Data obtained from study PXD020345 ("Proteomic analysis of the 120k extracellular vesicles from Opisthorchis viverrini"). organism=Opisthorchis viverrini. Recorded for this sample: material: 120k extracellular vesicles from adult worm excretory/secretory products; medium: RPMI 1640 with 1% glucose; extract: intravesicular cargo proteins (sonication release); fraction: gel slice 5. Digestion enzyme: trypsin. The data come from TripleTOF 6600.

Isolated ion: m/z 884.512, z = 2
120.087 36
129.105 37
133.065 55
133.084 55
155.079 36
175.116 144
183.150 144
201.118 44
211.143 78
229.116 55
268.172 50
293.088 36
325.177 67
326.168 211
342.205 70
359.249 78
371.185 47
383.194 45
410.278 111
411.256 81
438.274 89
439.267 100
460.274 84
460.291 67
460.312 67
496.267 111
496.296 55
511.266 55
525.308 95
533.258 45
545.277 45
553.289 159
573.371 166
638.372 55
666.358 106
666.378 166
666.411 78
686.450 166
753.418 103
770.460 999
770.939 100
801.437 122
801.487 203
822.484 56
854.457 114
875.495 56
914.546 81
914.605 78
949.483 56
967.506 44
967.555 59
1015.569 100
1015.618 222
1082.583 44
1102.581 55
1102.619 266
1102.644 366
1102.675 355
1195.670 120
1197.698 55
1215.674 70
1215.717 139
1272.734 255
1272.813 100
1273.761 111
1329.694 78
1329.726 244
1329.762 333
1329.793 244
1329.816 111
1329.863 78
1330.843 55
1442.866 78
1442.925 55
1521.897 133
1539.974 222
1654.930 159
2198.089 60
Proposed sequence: IDPLGGLSTLDILTAIR
Reliability: confident
Mods: none; Chemical formula: C79H138N20O25; Bonds covered: 15 of 16; Taxon: Opisthorchis viverrini
Assignments:
ion	m/z
y1	175.12
internal-PL-CO	183.15
a2	201.12
internal-PL	211.14
b2	229.12
b3	326.17
y3-NH3	342.21
y3	359.25
internal-DPLG	383.19
a4	411.26
internal-PLGGL	438.27
b4	439.27
y4	460.29
b5	496.27
a6	525.31
b6	553.29
y5	573.37
b7	666.38
y6	686.45
b8	753.42
y15++	770.46
y7	801.49
b9	854.46
precursor-H2O++	875.50
y8	914.55
b10	967.56
y9	1015.62
b11	1082.58
y10	1102.64
b12	1195.67
y11-H2O	1197.70
y11	1215.72
y12	1272.73
y13	1329.76
y14	1442.87
y15-H2O	1521.90
y16	1654.93